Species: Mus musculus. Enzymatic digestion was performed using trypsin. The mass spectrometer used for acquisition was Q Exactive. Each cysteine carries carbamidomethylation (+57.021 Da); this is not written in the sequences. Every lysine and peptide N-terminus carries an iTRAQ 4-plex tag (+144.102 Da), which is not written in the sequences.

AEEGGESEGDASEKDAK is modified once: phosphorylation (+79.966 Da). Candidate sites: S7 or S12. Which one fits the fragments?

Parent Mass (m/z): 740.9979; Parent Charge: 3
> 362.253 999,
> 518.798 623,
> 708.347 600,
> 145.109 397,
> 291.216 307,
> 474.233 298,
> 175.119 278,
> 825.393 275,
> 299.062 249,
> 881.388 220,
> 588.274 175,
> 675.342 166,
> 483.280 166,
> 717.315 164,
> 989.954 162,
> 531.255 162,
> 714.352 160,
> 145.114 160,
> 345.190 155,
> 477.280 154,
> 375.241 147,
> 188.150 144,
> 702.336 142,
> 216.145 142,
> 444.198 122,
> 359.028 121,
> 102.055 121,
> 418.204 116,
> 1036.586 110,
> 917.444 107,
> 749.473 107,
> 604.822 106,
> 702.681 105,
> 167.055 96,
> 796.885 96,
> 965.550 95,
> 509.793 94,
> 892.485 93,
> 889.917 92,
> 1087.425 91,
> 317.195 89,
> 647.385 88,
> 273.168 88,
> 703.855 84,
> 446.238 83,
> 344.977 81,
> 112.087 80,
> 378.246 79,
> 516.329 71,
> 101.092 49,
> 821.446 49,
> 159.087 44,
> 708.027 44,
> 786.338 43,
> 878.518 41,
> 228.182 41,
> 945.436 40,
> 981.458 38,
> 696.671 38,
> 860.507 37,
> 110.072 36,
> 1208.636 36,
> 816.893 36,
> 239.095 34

The evidence from y6^2 at 483.280, y7^2 at 518.798 and y7 at 1036.586 fits S7 and not S12. Result: site S7, AEEGGES(ph)EGDASEKDAK.

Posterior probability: 0.99
What each peak is: 362.253 = y2; 518.798 = y7^2; 708.347 = parent-98^3; 145.109 = tag ion; 291.216 = y1; 474.233 = b3; 825.393 = y14-98^2; 881.388 = b15-98^2; 588.274 = b5; 483.280 = y6^2; 717.315 = b6; 531.255 = b4; 345.190 = b2; 477.280 = y3; 375.241 = y4^2; 188.150 = a1; 216.145 = b1; 102.055 = imm. E; 1036.586 = y7; 749.473 = y4; 604.822 = y9^2; 796.885 = y13-98^2; 965.550 = y6; 509.793 = y7-18^2; 889.917 = y15-98^2; 1087.425 = b10-98; 317.195 = a2; 703.855 = y11-98^2; 446.238 = a3; 786.338 = b7-98; 878.518 = y5; 860.507 = y5-18; 1208.636 = y9